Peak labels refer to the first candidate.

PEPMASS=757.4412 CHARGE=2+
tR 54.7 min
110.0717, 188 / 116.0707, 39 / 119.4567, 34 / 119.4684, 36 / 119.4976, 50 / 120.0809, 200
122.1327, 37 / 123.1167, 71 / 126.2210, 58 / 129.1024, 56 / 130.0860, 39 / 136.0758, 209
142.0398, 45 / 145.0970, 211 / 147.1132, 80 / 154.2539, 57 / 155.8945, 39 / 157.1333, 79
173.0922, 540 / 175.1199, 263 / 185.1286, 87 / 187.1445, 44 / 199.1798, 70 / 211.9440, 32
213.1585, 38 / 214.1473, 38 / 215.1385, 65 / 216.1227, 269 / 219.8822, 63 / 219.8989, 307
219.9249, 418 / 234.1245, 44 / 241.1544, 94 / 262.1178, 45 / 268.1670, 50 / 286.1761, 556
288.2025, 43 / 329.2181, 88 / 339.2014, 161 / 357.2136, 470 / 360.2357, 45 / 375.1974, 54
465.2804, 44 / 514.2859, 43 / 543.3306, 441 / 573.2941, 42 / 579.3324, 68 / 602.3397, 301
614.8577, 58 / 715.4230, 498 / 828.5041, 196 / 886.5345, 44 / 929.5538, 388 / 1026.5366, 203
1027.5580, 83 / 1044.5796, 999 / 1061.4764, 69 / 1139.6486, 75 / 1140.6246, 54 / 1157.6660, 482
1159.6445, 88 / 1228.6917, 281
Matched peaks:
| m/z | ion |
|---|---|
| 175.1199 | y1 |
| 360.2357 | y2 |
| 602.3397 | y4 |
| 715.4230 | y5 |
| 828.5041 | y6 |
| 929.5538 | y7 |
| 465.2804 | y7²⁺ |
| 1044.5796 | y8 |
| 1157.6660 | y9 |
| 579.3324 | y9²⁺ |
| 1228.6917 | y10 |
| 614.8577 | y10²⁺ |
| 173.0922 | b2 |
| 286.1761 | b3 |
| 357.2136 | b4 |
| 1027.5580 | y8-NH3 |
| 514.2859 | y8-NH3²⁺ |
| 1139.6486 | y9-H2O |
| 268.1670 | b3-H2O |
| 339.2014 | b4-H2O |
| 145.0970 | a2 |
| 329.2181 | a4 |
| 157.1333 | internal AL-CO |
| 185.1286 | internal AL |
| 187.1445 | internal TI-CO |
| 215.1385 | internal TI |
Best hit: TALAIDTIINQK(+57.02)R
Match confidence: probable
Also possible: -
Modifications: carbamidomethylation on K12; Matched intensity: 63%; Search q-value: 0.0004; From protein: ATP synthase subunit alpha, mitochondrial (blw, P35381); Position in protein: 218-230; Taxon: Drosophila melanogaster; Order not fixed by the main ion series: T1-A2, N10-Q11

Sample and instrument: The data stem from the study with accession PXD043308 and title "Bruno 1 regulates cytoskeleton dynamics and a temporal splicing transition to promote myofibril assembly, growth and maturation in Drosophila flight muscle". The sample originates from Drosophila melanogaster. The sample: material: flight muscle. The protease used was trypsin. Instrument = Q Exactive HF; fragmentation = HCD.